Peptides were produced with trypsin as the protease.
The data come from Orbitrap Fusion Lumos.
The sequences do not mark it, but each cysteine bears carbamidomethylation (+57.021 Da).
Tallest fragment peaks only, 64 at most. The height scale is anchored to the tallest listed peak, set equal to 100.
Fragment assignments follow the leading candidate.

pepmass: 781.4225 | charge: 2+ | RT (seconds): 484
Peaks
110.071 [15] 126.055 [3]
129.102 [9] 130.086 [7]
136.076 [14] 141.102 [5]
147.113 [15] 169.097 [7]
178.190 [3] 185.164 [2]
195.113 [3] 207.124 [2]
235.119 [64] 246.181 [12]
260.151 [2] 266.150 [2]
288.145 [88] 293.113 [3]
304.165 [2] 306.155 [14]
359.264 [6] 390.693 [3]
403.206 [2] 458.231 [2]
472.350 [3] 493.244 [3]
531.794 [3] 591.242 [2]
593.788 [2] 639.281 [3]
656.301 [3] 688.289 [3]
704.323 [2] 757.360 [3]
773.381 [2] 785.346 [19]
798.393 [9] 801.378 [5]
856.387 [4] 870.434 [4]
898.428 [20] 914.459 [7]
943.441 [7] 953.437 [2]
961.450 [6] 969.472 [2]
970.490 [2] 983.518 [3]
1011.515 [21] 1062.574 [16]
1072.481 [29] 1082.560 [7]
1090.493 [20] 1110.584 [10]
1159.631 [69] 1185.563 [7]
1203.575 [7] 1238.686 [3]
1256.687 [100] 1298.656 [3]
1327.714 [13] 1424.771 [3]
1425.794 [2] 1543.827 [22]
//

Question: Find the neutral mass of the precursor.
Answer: The m/z less the proton mass (1.00728), all multiplied by 2, is 1560.830 Da.

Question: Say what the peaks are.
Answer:
147.113	y1
246.181	y2
359.264	y3
472.350	y4
1062.574	y9
531.794	y9++
1159.631	y10
1256.687	y11
1327.714	y12
1424.771	y13
235.119	b2
306.155	b3
403.206	b4
798.393	b8
961.450	b9
1090.493	b10
1203.575	b11
129.102	y1-H2O
130.086	y1-NH3
1238.686	y11-H2O
288.145	b3-H2O
390.693	b8-H2O++
943.441	b9-H2O
1072.481	b10-H2O
1185.563	b11-H2O
1298.656	b12-H2O
207.124	a2
141.102	internal PA-CO
169.097	internal PA
195.113	internal PP
266.150	internal PAP
293.113	internal YE
591.242	internal PSNYE
656.301	internal PPPSNY
688.289	internal PPSNYE
704.323	internal PSNYEI
110.071	Imm-H
136.076	Imm-Y

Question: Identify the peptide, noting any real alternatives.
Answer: HPAPPPSNYEILVK (prob. 0.99)

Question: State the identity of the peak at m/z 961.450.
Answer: The m/z 961.450 peak is b9, meaning the first 9 residues (HPAPPPSNY), charge 1+.